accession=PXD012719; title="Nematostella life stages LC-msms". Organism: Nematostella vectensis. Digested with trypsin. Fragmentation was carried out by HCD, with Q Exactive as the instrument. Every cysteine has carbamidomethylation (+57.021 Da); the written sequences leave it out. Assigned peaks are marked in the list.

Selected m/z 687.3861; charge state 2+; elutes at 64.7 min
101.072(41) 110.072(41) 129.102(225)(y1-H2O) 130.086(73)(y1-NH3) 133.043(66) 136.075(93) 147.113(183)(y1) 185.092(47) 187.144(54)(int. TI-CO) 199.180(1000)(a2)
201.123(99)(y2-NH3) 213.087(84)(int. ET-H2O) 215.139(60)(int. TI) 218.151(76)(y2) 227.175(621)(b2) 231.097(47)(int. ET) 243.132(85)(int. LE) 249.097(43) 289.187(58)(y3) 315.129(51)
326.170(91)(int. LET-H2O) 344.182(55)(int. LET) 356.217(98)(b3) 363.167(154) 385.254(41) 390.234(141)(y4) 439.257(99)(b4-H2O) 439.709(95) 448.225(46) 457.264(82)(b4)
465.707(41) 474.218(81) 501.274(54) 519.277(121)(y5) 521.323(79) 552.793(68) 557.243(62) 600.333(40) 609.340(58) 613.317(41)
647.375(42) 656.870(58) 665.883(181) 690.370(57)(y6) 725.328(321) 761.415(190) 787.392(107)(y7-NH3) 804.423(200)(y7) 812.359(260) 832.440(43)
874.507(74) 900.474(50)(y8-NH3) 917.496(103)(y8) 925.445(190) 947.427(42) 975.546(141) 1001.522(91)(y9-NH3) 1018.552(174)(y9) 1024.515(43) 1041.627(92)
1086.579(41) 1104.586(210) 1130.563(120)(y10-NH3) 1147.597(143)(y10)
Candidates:
  LLETINK[Carbamyl]ETAAK	very likely
Precursor error: +1.1 ppm
Measured neutral mass: 1372.758 Da
Order not shown by the fragments: none